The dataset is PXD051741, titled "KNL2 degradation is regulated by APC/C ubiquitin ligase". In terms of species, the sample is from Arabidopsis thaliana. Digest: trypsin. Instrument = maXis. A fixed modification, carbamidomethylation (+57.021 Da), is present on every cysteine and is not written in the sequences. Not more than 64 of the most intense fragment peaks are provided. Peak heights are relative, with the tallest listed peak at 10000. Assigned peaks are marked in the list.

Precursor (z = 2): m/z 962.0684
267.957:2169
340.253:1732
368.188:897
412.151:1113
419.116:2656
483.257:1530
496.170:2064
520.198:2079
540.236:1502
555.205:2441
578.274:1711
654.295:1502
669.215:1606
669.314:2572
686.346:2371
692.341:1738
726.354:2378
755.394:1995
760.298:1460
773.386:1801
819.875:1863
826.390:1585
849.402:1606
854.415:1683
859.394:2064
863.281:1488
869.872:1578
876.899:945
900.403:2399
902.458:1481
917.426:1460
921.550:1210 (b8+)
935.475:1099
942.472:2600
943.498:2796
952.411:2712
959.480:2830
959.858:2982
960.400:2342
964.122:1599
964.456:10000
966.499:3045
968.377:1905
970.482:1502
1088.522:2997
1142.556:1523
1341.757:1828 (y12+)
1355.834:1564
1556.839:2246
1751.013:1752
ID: AIQLRPLEPAPIQHLAR [60%]; or none of these [40%]